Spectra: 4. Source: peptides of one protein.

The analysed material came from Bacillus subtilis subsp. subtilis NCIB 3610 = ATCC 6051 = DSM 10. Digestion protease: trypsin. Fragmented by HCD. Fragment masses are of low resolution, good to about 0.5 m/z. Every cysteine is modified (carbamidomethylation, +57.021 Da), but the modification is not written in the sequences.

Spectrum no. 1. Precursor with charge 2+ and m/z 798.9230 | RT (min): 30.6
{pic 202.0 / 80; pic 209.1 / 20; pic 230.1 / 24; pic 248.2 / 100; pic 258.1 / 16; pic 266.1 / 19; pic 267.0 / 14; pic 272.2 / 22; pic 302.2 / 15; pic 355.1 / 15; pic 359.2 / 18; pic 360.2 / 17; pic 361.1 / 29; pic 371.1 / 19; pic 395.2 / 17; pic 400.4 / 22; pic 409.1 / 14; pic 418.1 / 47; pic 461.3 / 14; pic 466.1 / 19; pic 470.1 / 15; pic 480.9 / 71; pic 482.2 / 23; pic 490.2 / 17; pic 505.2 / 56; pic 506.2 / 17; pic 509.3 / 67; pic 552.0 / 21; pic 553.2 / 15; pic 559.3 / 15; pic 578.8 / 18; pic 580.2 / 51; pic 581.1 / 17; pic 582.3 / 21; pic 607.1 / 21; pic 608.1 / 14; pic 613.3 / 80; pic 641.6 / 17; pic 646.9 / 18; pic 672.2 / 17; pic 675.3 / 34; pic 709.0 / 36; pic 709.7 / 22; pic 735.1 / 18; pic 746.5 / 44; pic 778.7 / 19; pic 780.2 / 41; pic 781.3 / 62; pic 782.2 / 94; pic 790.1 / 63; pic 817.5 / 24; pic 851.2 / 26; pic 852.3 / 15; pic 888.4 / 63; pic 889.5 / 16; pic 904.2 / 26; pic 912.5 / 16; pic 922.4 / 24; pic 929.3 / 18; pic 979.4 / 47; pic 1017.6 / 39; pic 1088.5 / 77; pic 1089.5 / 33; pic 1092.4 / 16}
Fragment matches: 248.2: y2 +TK; 361.1: y3 +L; 418.1: y4 +G; 505.2: y5 +S; 675.3: y7 +GI; 746.5: y8 +A; 817.5: y9 +A; 888.4: y10 +A; 1017.6: y11 +E; 1088.5: y12 +A; 613.3: y13(2+) +H; 202.0: b2 +SN; 580.2: b6; 709.0: b7 +E; 780.2: b8 +A; 851.2: b9 +A; 922.4: b10 +A; 979.4: b11 +G; 1092.4: b12 +I; 230.1: y2-18; 355.1: b4-17; 904.2: b10-18; 552.0: a6; 509.3: b5 or y11(2+); 790.1: precursor-18(2+); 506.2: y5 isotope; 581.1: b6 isotope; 852.3: b9 isotope; 889.5: y10 isotope; 1089.5: y12 isotope
Best hit: SNIGHAEAAAGISGLTK (99%)

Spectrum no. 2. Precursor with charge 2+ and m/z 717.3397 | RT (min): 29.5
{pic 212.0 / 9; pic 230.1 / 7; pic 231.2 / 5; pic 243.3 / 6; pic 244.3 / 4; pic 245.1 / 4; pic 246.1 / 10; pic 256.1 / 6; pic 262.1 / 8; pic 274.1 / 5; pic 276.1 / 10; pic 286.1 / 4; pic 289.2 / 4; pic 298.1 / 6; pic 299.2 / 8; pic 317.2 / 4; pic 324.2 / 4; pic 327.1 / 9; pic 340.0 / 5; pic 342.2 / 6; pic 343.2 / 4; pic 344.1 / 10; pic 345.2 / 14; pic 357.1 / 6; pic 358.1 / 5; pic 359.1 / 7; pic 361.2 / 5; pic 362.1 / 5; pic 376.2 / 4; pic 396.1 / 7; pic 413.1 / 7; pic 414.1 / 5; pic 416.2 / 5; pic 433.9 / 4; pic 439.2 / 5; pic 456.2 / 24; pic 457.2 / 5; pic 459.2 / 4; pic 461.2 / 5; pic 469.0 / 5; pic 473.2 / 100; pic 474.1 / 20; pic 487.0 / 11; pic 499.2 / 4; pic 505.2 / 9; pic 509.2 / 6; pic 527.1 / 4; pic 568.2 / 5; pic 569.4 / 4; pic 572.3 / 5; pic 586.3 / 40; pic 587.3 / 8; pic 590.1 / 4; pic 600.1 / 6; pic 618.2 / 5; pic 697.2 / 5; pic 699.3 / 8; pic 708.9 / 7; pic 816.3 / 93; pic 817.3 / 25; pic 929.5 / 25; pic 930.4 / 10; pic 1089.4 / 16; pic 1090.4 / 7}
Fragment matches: 262.1: y2 +SR; 376.2: y3 +N; 473.2: y4 +P; 586.3: y5 +I; 816.3: y7 +TE; 929.5: y8 +I; 1089.4: y9 +C; 230.1: b3 +AGT; 345.2: b4 +D; 505.2: b5 +C; 618.2: b6 +I; 359.1: y3-17; 568.2: y5-18; 697.2: y6-18; 212.0: b3-18; 327.1: b4-18; 487.0: b5-18; 600.1: b6-18; 317.2: a4; 456.2: y4-17 or y8-18(2+); 474.1: y4 isotope; 587.3: y5 isotope; 817.3: y7 isotope; 930.4: y8 isotope; 1090.4: y9 isotope
Best hit: AGTDCITEIPNSR (99%)

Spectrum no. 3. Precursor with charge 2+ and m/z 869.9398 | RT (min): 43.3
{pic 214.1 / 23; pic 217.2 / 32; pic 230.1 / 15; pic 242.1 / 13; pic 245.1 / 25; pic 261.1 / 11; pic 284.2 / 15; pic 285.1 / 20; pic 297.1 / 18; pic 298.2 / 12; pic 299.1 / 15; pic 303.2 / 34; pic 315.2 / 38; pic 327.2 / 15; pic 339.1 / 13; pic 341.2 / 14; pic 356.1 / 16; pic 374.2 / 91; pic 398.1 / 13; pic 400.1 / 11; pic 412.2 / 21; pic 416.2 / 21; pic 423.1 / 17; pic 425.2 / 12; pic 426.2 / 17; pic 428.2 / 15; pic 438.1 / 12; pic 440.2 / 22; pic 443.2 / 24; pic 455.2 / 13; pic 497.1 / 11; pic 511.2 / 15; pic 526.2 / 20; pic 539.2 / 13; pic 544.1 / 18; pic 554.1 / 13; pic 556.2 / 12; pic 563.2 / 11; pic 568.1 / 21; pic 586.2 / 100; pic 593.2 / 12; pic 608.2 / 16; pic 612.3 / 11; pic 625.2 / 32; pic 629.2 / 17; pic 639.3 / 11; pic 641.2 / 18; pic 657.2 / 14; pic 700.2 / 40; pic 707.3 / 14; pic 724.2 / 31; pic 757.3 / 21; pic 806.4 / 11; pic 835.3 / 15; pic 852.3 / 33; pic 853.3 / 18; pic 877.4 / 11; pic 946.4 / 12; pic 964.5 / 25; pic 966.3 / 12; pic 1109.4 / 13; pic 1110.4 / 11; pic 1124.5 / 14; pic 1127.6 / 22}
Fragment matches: 423.1: y3 +FEK; 593.2: y5 +GI; 852.3: y8 +TSA; 455.2: y9(2+) +G; 966.3: y10 +G; 1124.5: y12 +GT; 245.1: b2 +IM; 374.2: b3 +E; 544.1: b5 +IG; 356.1: b3-18; 526.2: b5-18; 217.2: a2; 853.3: y8 isotope
Best hit: IMEIGAGTGGTSAGIFEK (99%)

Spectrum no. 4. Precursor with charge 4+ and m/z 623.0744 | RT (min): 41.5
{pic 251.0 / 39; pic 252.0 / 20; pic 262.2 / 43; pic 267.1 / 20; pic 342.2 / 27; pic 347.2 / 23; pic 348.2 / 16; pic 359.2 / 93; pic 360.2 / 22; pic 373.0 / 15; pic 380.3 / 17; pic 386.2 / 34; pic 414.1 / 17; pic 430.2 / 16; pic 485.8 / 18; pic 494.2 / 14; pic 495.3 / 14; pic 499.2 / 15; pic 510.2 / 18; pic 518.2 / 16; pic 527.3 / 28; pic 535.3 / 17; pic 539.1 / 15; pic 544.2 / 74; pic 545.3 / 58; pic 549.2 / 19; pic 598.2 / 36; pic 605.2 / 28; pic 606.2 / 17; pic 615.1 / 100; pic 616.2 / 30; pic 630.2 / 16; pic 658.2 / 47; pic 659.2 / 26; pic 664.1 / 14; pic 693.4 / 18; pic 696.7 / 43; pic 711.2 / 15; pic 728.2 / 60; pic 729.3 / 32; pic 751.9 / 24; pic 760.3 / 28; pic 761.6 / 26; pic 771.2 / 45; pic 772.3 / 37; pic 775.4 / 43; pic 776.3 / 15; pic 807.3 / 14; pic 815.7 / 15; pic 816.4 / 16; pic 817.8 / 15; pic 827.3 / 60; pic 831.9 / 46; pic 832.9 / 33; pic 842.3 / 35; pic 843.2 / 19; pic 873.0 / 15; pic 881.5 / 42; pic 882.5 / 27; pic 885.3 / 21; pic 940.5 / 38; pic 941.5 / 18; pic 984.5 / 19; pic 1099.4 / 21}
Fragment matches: 262.2: y2 +SR; 359.2: y3 +P; 544.2: y5 +GQ; 615.1: y6 +A; 728.2: y7 +I; 827.3: y8 +V; 414.1: y8(2+); 940.5: y9 +L; 696.7: y13(2+); 760.3: y14(2+) +Q; 658.2: b5; 771.2: b6 +L; 386.2: b6(2+); 842.3: b7 +A; 485.8: b8(2+) +Q; 775.4: b13(2+); 831.9: b14(2+) +L; 881.5: b15(2+) +V; 251.0: a2; 711.2: b19(3+) or y7-17; 360.2: y3 isotope; 616.2: y6 isotope; 659.2: b5 isotope; 729.3: y7 isotope; 843.2: b7 isotope; 941.5: y9 isotope
Best hit: MFEHILAQQDAQHLVIAGQPSR (99%)

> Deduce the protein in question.
Polyketide synthase PksM (pksM, P40872).